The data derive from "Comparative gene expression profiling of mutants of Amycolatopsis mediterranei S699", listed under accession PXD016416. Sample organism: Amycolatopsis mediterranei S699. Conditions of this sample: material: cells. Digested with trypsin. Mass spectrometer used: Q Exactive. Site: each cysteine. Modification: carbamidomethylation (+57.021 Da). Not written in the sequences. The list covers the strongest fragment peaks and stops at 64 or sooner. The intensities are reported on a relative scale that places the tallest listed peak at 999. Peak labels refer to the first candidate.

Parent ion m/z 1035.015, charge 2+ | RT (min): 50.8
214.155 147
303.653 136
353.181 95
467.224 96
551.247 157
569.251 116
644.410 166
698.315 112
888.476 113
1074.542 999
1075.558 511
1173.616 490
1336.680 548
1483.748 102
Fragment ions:
y6 644.410
y8 +ED 888.476
y10 +GE 1074.542
y11 +V 1173.616
y12 +Y 1336.680
y13 +F 1483.748
b3-NH3 353.181
b4-H2O 467.224
b5-NH3 569.251
a2 214.155
Candidates, best first:
#1 QLQDTFYVGEEDSGLVLR (90%)
Mods: none; Calculated mass: 2068.0113 Da; Intensity explained: 76%; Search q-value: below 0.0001; Organism: Amycolatopsis mediterranei; Precursor neutral mass: 2068.015 Da; Order not fixed by the main ion series: Q1-T5, G9-E10, E11-D12, S13-R18